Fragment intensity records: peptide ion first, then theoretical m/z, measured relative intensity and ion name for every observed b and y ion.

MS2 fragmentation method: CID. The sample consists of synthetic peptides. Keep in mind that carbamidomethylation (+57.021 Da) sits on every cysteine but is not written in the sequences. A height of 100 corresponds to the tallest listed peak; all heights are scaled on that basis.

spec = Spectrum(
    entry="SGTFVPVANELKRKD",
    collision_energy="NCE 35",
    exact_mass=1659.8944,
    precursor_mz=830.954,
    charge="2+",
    mass=[1415.801, 1399.769, 1268.732, 1243.668, 1169.664, 1115.573, 1072.611, 1002.489, 973.543, 902.505, 873.446, 788.462, 787.438, 764.436, 759.404, 758.928, 708.404, 700.388, 688.366, 659.420, 634.870, 589.298, 585.336, 546.336, 536.809, 492.245, 487.275, 451.756, 418.241, 393.177, 262.140, 246.108],
    intensity=[1, 1, 4, 1, 100, 1, 2, 2, 8, 6, 1, 3, 13, 62, 5, 5, 5, 5, 1, 5, 11, 2, 35, 3, 1, 9, 1, 1, 5, 4, 1, 1],
    label=["y(12)", "b(13)", "y(11)", "b(12)", "y(10)", "b(11)", "y(9)", "b(10)", "y(8)", "y(7)", "b(9)", "y(6)", "y(14)++", "b(14)++", "b(8)", "y(13)++", "y(12)++", "b(13)++", "b(7)", "y(5)", "y(11)++", "b(6)", "y(10)++", "y(4)", "y(9)++", "b(5)", "y(8)++", "y(7)++", "y(3)", "b(4)", "y(2)", "b(3)"]
)

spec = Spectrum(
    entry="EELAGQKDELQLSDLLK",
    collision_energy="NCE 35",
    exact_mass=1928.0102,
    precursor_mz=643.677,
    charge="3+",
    mass=[1173.636, 1113.542, 1058.609, 1000.458, 929.567, 891.960, 871.416, 835.970, 816.483, 779.428, 756.389, 743.909, 721.362, 715.398, 688.424, 677.846, 651.369, 628.294, 621.304, 587.322, 575.340, 557.275, 500.733, 500.235, 488.308, 465.287, 443.214, 436.211, 408.745, 373.281, 372.177, 344.716, 288.174, 260.197, 259.092, 244.658, 187.144],
    intensity=[2, 4, 2, 4, 8, 13, 3, 49, 54, 69, 2, 99, 3, 11, 100, 12, 14, 11, 19, 9, 68, 23, 4, 1, 11, 12, 5, 1, 15, 5, 6, 4, 1, 2, 6, 1, 1],
    label=["y(10)", "b(10)", "y(9)", "b(9)", "y(8)", "b(16)++", "b(8)", "y(15)++", "y(7)", "y(14)++", "b(7)", "y(13)++", "b(13)++", "y(12)++", "y(6)", "b(12)++", "y(11)++", "b(6)", "b(11)++", "y(10)++", "y(5)", "b(10)++", "b(9)++", "b(5)", "y(4)", "y(8)++", "b(4)", "b(8)++", "y(7)++", "y(3)", "b(3)", "y(6)++", "y(5)++", "y(2)", "b(2)", "y(4)++", "y(3)++"]
)

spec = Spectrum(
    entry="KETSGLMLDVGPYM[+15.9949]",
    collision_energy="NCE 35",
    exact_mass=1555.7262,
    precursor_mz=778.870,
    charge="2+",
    mass=[1428.639, 1391.688, 1299.596, 1228.624, 1198.548, 1131.571, 1111.516, 1074.550, 1054.495, 975.482, 941.411, 860.455, 810.370, 747.371, 697.286, 696.347, 616.330, 614.816, 582.259, 503.246, 488.244, 483.191, 446.225, 426.169, 374.189, 359.193, 329.117, 258.145],
    intensity=[1, 17, 4, 2, 5, 36, 3, 100, 2, 29, 30, 54, 26, 37, 47, 6, 29, 1, 26, 2, 1, 76, 1, 27, 1, 2, 6, 1],
    label=["y(13)", "b(13)", "y(12)", "b(12)", "y(11)", "b(11)", "y(10)", "b(10)", "y(9)", "b(9)", "y(8)", "b(8)", "y(7)", "b(7)", "y(6)", "b(13)++", "b(6)", "b(12)++", "y(5)", "b(5)", "b(9)++", "y(4)", "b(4)", "y(3)", "b(7)++", "b(3)", "y(2)", "b(2)"]
)

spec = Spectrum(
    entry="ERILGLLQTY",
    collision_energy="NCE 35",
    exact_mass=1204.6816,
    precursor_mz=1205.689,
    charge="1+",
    mass=[1076.646, 1024.615, 923.567, 920.545, 807.461, 795.509, 694.377, 682.425, 637.356, 569.341, 524.271, 512.319, 411.187, 399.235],
    intensity=[100, 27, 12, 1, 1, 6, 1, 4, 5, 2, 2, 3, 1, 1],
    label=["y(9)", "b(9)", "b(8)", "y(8)", "y(7)", "b(7)", "y(6)", "b(6)", "y(5)", "b(5)", "y(4)", "b(4)", "y(3)", "b(3)"]
)

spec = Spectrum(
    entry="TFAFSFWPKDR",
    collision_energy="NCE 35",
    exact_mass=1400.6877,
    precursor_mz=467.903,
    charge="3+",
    mass=[887.409, 848.441, 701.373, 701.329, 650.827, 614.295, 577.293, 556.782, 554.261, 541.775, 515.294, 424.724, 418.241, 351.190, 320.160, 258.150, 249.123, 175.119],
    intensity=[1, 1, 1, 1, 9, 2, 100, 1, 1, 26, 3, 3, 1, 3, 5, 1, 21, 1],
    label=["b(7)", "y(6)", "y(5)", "b(6)", "y(10)++", "b(10)++", "y(9)++", "b(9)++", "b(5)", "y(8)++", "y(4)", "y(6)++", "y(3)", "y(5)++", "b(3)", "y(4)++", "b(2)", "y(1)"]
)

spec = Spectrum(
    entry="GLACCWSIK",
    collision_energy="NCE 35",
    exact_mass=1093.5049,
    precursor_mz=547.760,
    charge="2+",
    mass=[948.407, 853.370, 835.323, 748.291, 693.339, 562.211, 533.308, 519.249, 402.181, 267.158, 260.197, 242.150, 171.113],
    intensity=[19, 1, 100, 2, 1, 1, 4, 17, 1, 1, 60, 8, 1],
    label=["b(8)", "y(6)", "b(7)", "b(6)", "y(5)", "b(5)", "y(4)", "y(8)++", "b(4)", "y(4)++", "y(2)", "b(3)", "b(2)"]
)

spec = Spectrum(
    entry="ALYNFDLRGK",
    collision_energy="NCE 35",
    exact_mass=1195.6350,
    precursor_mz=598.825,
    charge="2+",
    mass=[1050.537, 1012.521, 993.515, 849.458, 837.414, 735.415, 724.330, 609.303, 588.346, 563.306, 525.772, 506.764, 473.319, 462.235, 425.233, 360.235, 348.192, 204.134, 185.128],
    intensity=[3, 19, 7, 28, 1, 23, 9, 3, 16, 14, 1, 100, 31, 4, 7, 5, 3, 2, 2],
    label=["b(9)", "y(8)", "b(8)", "y(7)", "b(7)", "y(6)", "b(6)", "b(5)", "y(5)", "y(9)++", "b(9)++", "y(8)++", "y(4)", "b(4)", "y(7)++", "y(3)", "b(3)", "y(2)", "b(2)"]
)

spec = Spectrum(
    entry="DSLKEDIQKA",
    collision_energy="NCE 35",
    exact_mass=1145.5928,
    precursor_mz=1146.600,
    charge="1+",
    mass=[1057.552, 1031.573, 944.541, 929.457, 831.457, 801.399, 703.362, 688.315, 574.320, 573.288, 459.293, 444.245, 346.208, 316.150],
    intensity=[100, 52, 6, 41, 9, 45, 10, 30, 10, 11, 3, 2, 1, 1],
    label=["b(9)", "y(9)", "y(8)", "b(8)", "y(7)", "b(7)", "y(6)", "b(6)", "y(5)", "b(5)", "y(4)", "b(4)", "y(3)", "b(3)"]
)

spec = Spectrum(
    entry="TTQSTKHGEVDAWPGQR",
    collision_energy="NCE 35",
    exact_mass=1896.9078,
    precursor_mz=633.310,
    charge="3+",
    mass=[1441.671, 1255.591, 1251.587, 1184.554, 1114.528, 1069.527, 1057.506, 970.459, 928.464, 898.937, 862.405, 848.414, 841.416, 829.395, 798.376, 784.395, 784.384, 769.865, 740.868, 721.339, 714.368, 690.344, 647.336, 643.331, 628.299, 626.297, 592.781, 535.267, 529.257, 519.241, 485.733, 464.735, 457.252, 421.212, 418.193, 415.201, 360.199, 331.161, 324.172, 322.169, 303.178, 229.130, 203.103, 180.603],
    intensity=[1, 2, 1, 1, 2, 1, 1, 3, 9, 1, 5, 34, 1, 23, 1, 29, 29, 6, 7, 33, 23, 6, 1, 23, 1, 6, 37, 18, 4, 7, 20, 2, 100, 18, 1, 1, 3, 2, 1, 2, 2, 4, 4, 1],
    label=["b(13)", "b(12)", "y(11)", "b(11)", "y(10)", "b(10)", "y(9)", "b(9)", "y(8)", "y(16)++", "b(16)++", "y(15)++", "b(8)", "y(7)", "b(15)++", "b(7)", "y(14)++", "b(14)++", "y(13)++", "b(13)++", "y(6)", "y(12)++", "b(6)", "y(5)", "b(12)++", "y(11)++", "b(11)++", "b(10)++", "y(9)++", "b(5)", "b(9)++", "y(8)++", "y(4)", "b(8)++", "b(4)", "y(7)++", "y(3)", "b(3)", "b(6)++", "y(5)++", "y(2)", "y(4)++", "b(2)", "y(3)++"]
)

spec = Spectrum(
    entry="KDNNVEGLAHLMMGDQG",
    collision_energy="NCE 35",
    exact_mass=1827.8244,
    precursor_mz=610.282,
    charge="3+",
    mass=[1258.555, 1129.513, 1078.528, 1072.491, 959.407, 941.469, 888.370, 877.403, 870.432, 850.872, 813.374, 793.359, 757.348, 755.861, 751.311, 736.337, 727.350, 700.326, 679.316, 661.830, 638.227, 596.309, 571.283, 565.260, 539.767, 507.187, 480.207, 472.215, 471.238, 435.719, 379.177, 376.146, 358.172, 350.667, 319.125, 286.145, 244.129, 204.098],
    intensity=[1, 1, 1, 1, 1, 1, 1, 2, 1, 4, 63, 3, 6, 30, 3, 2, 100, 2, 1, 51, 2, 9, 3, 2, 4, 10, 2, 6, 1, 3, 1, 4, 2, 1, 1, 1, 2, 2],
    label=["y(12)", "y(11)", "b(10)", "y(10)", "y(9)", "b(9)", "y(8)", "b(16)++", "b(8)", "y(16)++", "b(15)++", "y(15)++", "b(7)", "b(14)++", "y(7)", "y(14)++", "b(13)++", "b(6)", "y(13)++", "b(12)++", "y(6)", "b(11)++", "b(5)", "y(11)++", "b(10)++", "y(5)", "y(9)++", "b(4)", "b(9)++", "b(8)++", "b(7)++", "y(4)", "b(3)", "b(6)++", "y(3)", "b(5)++", "b(2)", "y(2)"]
)

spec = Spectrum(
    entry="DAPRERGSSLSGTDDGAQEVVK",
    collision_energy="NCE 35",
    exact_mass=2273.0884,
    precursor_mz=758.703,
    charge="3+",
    mass=[1549.734, 1544.694, 1492.713, 1429.667, 1405.681, 1318.649, 1314.640, 1213.592, 1205.564, 1156.571, 1118.532, 1069.538, 1064.499, 1061.511, 1044.519, 1014.964, 965.430, 960.463, 917.943, 900.909, 869.422, 853.421, 845.436, 836.880, 801.361, 782.390, 775.371, 772.850, 746.860, 730.409, 725.369, 715.337, 673.388, 659.828, 657.823, 607.300, 603.286, 602.351, 578.789, 569.268, 559.770, 535.273, 531.259, 478.731, 474.292, 440.225, 435.215, 423.222, 363.188, 345.250, 337.198, 284.124, 246.181],
    intensity=[1, 1, 1, 1, 1, 1, 1, 1, 2, 1, 4, 1, 53, 1, 1, 71, 100, 4, 1, 34, 1, 7, 21, 35, 29, 1, 1, 56, 7, 33, 3, 89, 2, 1, 23, 1, 1, 3, 5, 4, 1, 3, 1, 2, 3, 2, 1, 1, 1, 4, 1, 1, 4],
    label=["y(16)", "b(15)", "y(15)", "b(14)", "y(14)", "y(13)", "b(13)", "b(12)", "y(12)", "b(11)", "y(11)", "b(10)", "b(21)++", "y(10)", "y(20)++", "b(20)++", "b(19)++", "y(9)", "y(18)++", "b(18)++", "b(8)", "y(17)++", "y(8)", "b(17)++", "b(16)++", "b(7)", "y(16)++", "b(15)++", "y(15)++", "y(7)", "b(6)", "b(14)++", "y(6)", "y(13)++", "b(13)++", "b(12)++", "y(12)++", "y(5)", "b(11)++", "b(5)", "y(11)++", "b(10)++", "y(10)++", "b(9)++", "y(4)", "b(4)", "b(8)++", "y(8)++", "b(6)++", "y(3)", "y(6)++", "b(3)", "y(2)"]
)

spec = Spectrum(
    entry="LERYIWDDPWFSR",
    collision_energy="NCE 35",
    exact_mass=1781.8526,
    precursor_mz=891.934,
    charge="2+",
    mass=[1608.748, 1540.733, 1521.716, 1384.632, 1374.648, 1221.569, 1188.568, 1108.485, 1091.516, 976.489, 922.405, 861.462, 835.392, 807.378, 804.878, 770.870, 692.820, 692.352, 687.828, 675.382, 611.288, 595.299, 594.788, 562.298, 554.746, 546.261, 488.748, 461.706, 431.235, 409.219, 404.193, 399.235, 262.151],
    intensity=[1, 1, 1, 2, 1, 1, 1, 2, 86, 27, 1, 1, 1, 13, 1, 6, 100, 100, 1, 4, 1, 1, 1, 1, 1, 1, 1, 1, 1, 1, 1, 1, 1],
    label=["b(12)", "y(11)", "b(11)", "y(10)", "b(10)", "y(9)", "b(9)", "y(8)", "b(8)", "b(7)", "y(7)", "b(6)", "y(12)++", "y(6)", "b(12)++", "y(11)++", "y(10)++", "y(5)", "b(10)++", "b(5)", "y(9)++", "y(4)", "b(9)++", "b(4)", "y(8)++", "b(8)++", "b(7)++", "y(7)++", "b(6)++", "y(3)", "y(6)++", "b(3)", "y(2)"]
)

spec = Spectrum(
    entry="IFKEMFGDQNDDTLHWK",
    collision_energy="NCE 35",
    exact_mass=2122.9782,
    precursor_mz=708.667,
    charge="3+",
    mass=[1475.655, 1440.610, 1271.565, 1210.556, 1156.538, 1096.513, 1028.480, 1005.954, 968.455, 932.420, 914.437, 896.404, 868.373, 853.428, 827.875, 803.851, 799.410, 796.406, 771.332, 738.331, 684.383, 664.797, 663.295, 649.338, 636.286, 605.782, 583.335, 578.773, 548.760, 518.297, 514.743, 470.251, 457.722, 427.217, 400.208, 389.255, 333.192, 325.173, 292.171, 261.160],
    intensity=[1, 2, 5, 1, 6, 4, 7, 16, 18, 100, 13, 30, 47, 13, 4, 30, 23, 15, 6, 24, 16, 32, 11, 14, 8, 7, 7, 21, 4, 15, 13, 16, 4, 10, 6, 6, 18, 4, 1, 8],
    label=["y(12)", "b(12)", "y(10)", "b(10)", "y(9)", "b(9)", "y(8)", "y(16)++", "b(8)", "y(15)++", "y(7)", "b(15)++", "y(14)++", "b(7)", "b(14)++", "y(13)++", "y(6)", "b(6)", "b(13)++", "y(12)++", "y(5)", "y(11)++", "b(11)++", "b(5)", "y(10)++", "b(10)++", "y(4)", "y(9)++", "b(9)++", "b(4)", "y(8)++", "y(3)", "y(7)++", "b(7)++", "y(6)++", "b(3)", "y(2)", "b(5)++", "y(4)++", "b(2)"]
)

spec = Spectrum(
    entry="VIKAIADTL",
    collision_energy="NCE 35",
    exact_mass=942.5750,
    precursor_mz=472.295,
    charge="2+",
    mass=[844.514, 812.488, 731.430, 711.440, 603.335, 596.413, 532.298, 525.376, 422.761, 419.214, 412.292, 406.747, 366.219, 356.224, 348.177, 341.255, 263.192, 233.150, 213.160],
    intensity=[3, 38, 100, 26, 18, 27, 4, 73, 2, 29, 7, 49, 1, 1, 11, 67, 1, 21, 35],
    label=["y(8)", "b(8)", "y(7)", "b(7)", "y(6)", "b(6)", "y(5)", "b(5)", "y(8)++", "y(4)", "b(4)", "b(8)++", "y(7)++", "b(7)++", "y(3)", "b(3)", "b(5)++", "y(2)", "b(2)"]
)